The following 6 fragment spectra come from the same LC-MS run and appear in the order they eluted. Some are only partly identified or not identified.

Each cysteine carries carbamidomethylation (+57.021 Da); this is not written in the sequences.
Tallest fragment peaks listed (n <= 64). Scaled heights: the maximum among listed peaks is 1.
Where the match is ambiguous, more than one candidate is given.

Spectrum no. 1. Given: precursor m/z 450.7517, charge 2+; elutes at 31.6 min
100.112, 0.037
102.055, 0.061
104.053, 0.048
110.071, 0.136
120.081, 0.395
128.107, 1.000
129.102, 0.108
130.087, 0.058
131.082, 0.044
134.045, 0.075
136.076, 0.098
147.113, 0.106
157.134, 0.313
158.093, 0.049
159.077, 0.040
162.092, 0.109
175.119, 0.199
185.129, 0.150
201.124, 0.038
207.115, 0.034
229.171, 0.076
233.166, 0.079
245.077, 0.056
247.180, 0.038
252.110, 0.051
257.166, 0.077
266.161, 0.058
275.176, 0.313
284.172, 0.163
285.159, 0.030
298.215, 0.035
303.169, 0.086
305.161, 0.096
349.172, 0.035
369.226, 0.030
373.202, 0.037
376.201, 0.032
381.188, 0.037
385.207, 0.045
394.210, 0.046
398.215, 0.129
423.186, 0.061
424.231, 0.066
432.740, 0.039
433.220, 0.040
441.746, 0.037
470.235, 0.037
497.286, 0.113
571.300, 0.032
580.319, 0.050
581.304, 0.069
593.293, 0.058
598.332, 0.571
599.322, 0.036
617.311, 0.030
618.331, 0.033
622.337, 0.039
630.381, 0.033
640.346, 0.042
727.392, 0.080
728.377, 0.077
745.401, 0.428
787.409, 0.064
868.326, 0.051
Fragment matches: 128.107: a1, 598.332: y5, 745.401: y6, 120.081: immonium F, 275.176: a2, 284.172: y2, 110.071: immonium H, 398.215: y3, 497.286: y4, 129.102: y1-18, 147.113: y1, 303.169: b2, 727.392: y6-18, 728.377: y6-17, 581.304: y5-17, 130.087: y1-17, 266.161: y2-18, 252.110: internal-NH, 580.319: y5-18, 201.124: internal-TV, 441.746: precursor-18^2, 373.202: y6^2, 381.188: y3-17, 599.322: b5-18, 285.159: b2-18
Candidates, best first: {"(+42.01)-IFTVNHK": "99%"}
PTMs: acetylation on the N-terminus | Molecular formula: C42H65N11O11 | Precursor mass error: +2.6 ppm | Share of listed intensity explained: 62% | Bonds covered: 6 of 6 | Protein match: Complement C3 (C3, P01024) | Precursor neutral mass: 899.489 Da

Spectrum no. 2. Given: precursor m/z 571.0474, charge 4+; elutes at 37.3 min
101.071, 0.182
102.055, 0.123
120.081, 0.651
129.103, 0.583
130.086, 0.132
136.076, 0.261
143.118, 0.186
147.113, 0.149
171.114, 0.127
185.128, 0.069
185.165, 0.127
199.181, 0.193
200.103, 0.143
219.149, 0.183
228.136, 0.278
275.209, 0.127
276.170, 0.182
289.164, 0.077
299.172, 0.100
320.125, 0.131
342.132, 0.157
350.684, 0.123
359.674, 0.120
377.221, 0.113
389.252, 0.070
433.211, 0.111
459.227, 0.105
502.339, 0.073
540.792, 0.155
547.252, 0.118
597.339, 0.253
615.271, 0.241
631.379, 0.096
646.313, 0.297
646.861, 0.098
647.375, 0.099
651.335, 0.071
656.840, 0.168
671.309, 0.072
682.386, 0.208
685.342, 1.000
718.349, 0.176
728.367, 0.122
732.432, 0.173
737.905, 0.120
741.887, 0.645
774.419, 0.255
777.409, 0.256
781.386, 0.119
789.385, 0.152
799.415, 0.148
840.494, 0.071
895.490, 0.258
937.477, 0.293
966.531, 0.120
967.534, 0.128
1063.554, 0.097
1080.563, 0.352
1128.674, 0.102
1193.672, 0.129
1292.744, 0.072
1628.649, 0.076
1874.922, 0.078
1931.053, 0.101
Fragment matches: 120.081: immonium F, 129.103: y1-18, 1080.563: y9, 937.477: b17-18^2, 228.136: internal-IN, 136.076: immonium Y, 895.490: y7, 597.339: y10^2, 682.386: y12^2, 143.118: internal-AV-28, 101.071: immonium Q, 276.170: b2, 718.349: b6, 732.432: y6, 342.132: internal-PED, 540.792: y9^2, 789.385: b7, 147.113: y1, 200.103: internal-AQ, 130.086: y1-17, 1193.672: y10, 967.534: y8 isotope, 171.114: internal-AV, 275.209: y2, 102.055: immonium E, 359.674: b6^2, 737.905: y13-17^2, 966.531: y8, 377.221: b3, 459.227: b8^2, 299.172: y7^3, 646.861: y11^2, 1063.554: y9-17, 631.379: y5, 1874.922: b17-17, 502.339: y4, 1292.744: y11, 389.252: y3
Candidates, best first: {"FKTPEDAQAVINAYTEINKK with an M+1 precursor": "50%", "FKTPEDAQ(+0.98)AVINAYTEINKK": "40%"}
The 1 Da shift has two readings: isotope or deamidation.
Protein match: La-related protein 7 (LARP7, Q4G0J3) | Precursor neutral mass: 2280.160 Da (M+1 peak)

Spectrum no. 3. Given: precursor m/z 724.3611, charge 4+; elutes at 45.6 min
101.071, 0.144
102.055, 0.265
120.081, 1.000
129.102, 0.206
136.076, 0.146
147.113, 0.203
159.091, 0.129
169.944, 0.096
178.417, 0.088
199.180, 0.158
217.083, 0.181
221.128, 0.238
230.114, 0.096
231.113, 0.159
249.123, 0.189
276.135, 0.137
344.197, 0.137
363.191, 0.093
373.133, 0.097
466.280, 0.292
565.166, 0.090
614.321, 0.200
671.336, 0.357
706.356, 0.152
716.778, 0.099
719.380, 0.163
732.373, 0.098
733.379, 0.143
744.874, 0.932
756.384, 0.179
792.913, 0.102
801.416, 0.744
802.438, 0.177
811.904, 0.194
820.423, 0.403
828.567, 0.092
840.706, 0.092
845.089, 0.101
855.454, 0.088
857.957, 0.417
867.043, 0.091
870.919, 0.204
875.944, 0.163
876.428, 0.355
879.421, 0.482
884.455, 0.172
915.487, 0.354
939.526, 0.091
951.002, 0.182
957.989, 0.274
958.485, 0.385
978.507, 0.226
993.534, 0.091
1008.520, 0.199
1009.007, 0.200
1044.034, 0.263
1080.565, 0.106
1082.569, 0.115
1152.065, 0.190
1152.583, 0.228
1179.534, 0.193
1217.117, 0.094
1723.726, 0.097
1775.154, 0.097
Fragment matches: 120.081: immonium F, 744.874: y11^2, 801.416: y12^2, 857.957: y13^2, 671.336: y10^2, 915.487: y14^2, 466.280: y3, 102.055: immonium E, 1044.034: y17^2, 221.128: a2, 129.102: y1-18, 147.113: y1, 614.321: y9^2, 1008.520: y16^2, 1179.534: b11, 1152.065: y19^2, 249.123: b2, 951.002: y15^2, 217.083: internal-SE, 231.113: b2-18, 136.076: immonium Y, 101.071: immonium Q, 344.197: b3-18, 1080.565: y8, 792.913: y12-17^2, 230.114: internal-TQ, 993.534: y7
Candidates, best first: {"FTLTQSEADADILFNFSHFKDYRK with an M+1 precursor": "90%"}
PTMs: none | Molecular formula: C133H193N33O40 | Share of listed intensity explained: 55% | Bonds covered: 15 of 23 | Protein match: Tubulin--tyrosine ligase-like protein 12 (TTLL12, Q14166) | Precursor neutral mass: 2893.415 Da (M+1 peak)

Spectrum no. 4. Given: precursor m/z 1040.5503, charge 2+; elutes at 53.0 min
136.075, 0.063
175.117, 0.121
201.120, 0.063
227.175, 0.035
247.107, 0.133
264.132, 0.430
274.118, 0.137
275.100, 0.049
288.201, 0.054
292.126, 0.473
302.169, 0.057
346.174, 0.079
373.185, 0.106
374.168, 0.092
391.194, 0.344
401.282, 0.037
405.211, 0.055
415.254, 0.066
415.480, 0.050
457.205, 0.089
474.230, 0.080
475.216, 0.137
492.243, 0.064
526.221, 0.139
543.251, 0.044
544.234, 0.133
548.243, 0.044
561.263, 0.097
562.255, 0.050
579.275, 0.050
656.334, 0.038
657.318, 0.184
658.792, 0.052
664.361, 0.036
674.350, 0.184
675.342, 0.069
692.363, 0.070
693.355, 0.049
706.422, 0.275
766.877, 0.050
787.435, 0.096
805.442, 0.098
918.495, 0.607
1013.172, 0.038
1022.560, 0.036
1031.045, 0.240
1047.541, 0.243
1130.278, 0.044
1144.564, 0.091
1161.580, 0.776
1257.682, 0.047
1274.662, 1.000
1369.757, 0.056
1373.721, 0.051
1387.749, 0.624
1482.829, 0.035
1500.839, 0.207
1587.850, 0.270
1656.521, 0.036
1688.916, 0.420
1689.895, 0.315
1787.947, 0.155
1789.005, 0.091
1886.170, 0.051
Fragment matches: 1274.662: y11, 1161.580: y10, 1387.749: y12, 918.495: y8, 292.126: b2, 264.132: a2, 1688.916: y15, 391.194: b3, 706.422: y6, 1587.850: y14, 1047.541: y9, 1031.045: precursor-18^2, 1500.839: y13, 674.350: b6-18, 1787.947: y16, 475.216: b4-17, 274.118: b2-18, 175.117: y1, 373.185: b3-18, 805.442: b7, 561.263: b5-18, 787.435: b7-18, 374.168: b3-17, 1144.564: y10-17, 474.230: b4-18, 692.363: b6, 675.342: b6-17, 415.254: internal-TSLL, 492.243: b4, 136.075: immonium Y, 201.120: internal-VT, 302.169: internal-TSL, 1369.757: y12-18, 288.201: y2, 562.255: b5-17, 579.275: b5, 275.100: b2-17, 401.282: y3, 664.361: a6, 227.175: internal-LL, 1482.829: y13-18
Candidates, best first: {"QYVTSLLLNEPDGTFLLR with an M+1 precursor": "90%"}
PTMs: none | Molecular formula: C95H151N23O29 | Share of listed intensity explained: 82% | Bonds covered: 13 of 17 | Protein match: Signal transducer and activator of transcription 6 (STAT6, P42226) | Precursor neutral mass: 2079.086 Da (M+1 peak)

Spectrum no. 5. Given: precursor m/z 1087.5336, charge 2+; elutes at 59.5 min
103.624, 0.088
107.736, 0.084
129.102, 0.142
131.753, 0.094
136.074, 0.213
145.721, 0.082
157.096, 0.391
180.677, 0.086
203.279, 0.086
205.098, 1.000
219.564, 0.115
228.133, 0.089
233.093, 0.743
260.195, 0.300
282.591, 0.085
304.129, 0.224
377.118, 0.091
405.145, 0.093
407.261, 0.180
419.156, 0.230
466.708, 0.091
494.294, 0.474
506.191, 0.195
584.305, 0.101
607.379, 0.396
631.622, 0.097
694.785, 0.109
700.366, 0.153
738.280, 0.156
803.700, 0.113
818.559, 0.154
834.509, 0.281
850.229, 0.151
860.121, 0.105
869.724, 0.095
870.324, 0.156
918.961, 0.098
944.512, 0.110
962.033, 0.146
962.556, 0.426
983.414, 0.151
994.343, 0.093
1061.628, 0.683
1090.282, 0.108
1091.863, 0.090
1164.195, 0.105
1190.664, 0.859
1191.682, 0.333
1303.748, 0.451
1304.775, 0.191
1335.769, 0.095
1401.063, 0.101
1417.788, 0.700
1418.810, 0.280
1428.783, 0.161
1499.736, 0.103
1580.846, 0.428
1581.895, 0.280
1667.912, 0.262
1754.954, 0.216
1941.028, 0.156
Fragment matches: 205.098: a2, 1190.664: y10, 233.093: b2, 1417.788: y12, 1061.628: y9, 494.294: y4, 1303.748: y11, 1580.846: y13, 962.556: y8, 607.379: y5, 260.195: y2, 834.509: y7, 1667.912: y14, 419.156: b4, 304.129: b3, 1754.954: y15, 136.074: immonium Y, 506.191: b5, 407.261: y3, 870.324: b8, 1941.028: y17, 738.280: b7-18, 983.414: b9, 129.102: y1-18, 228.133: internal-NL
Candidates, best first: {"TMADSSYNLEVQNILSFLK with an M+1 precursor": "90%"}
PTMs: none | Molecular formula: C96H153N23O32S | Share of listed intensity explained: 66% | Bonds covered: 15 of 18 | Protein match: Fermitin family homolog 2 (FERMT2, Q96AC1) | Precursor neutral mass: 2173.053 Da (M+1 peak)

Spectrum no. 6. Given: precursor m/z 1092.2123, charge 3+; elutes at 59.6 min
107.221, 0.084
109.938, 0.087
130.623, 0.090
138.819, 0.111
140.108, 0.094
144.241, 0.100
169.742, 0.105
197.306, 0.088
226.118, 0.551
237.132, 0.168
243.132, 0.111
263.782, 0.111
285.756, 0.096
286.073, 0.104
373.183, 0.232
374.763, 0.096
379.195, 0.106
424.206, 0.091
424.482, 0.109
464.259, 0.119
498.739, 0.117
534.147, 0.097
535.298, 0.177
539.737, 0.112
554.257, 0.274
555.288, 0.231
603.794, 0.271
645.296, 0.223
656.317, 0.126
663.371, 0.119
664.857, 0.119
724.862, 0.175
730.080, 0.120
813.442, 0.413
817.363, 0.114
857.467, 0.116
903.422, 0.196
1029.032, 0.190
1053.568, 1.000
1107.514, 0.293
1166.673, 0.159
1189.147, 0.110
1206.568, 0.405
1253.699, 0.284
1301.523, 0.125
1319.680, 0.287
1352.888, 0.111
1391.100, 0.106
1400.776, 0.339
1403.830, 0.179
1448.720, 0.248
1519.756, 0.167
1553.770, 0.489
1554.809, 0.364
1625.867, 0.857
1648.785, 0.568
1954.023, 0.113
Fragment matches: 1053.568: y9, 1625.867: y14, 1648.785: b15, 226.118: internal-PQ, 813.442: y14^2, 1206.568: b11, 1400.776: y12, 1107.514: b10, 1319.680: b12, 1253.699: y11, 554.257: b10^2, 603.794: b11^2, 1448.720: b13, 535.298: b5, 724.862: b13^2, 237.132: b2, 1519.756: b14, 1166.673: y10, 464.259: b4, 857.467: y7, 243.132: internal-LE, 379.195: y3, 424.206: b8-17^2
Candidates, best first: {"VHQVANSQDQVLEAEPQFSLPVFAFIMTK with an M+1 precursor": "90%"}
PTMs: none | Molecular formula: C149H229N37O44S | Share of listed intensity explained: 60% | Bonds covered: 15 of 28 | Protein match: eEF1A lysine and N-terminal methyltransferase (METTL13, Q8N6R0) | Precursor neutral mass: 3273.615 Da (M+1 peak)

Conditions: Sample from Homo sapiens. Proteins were proteolysed with trypsin. Peptide fragmentation: HCD.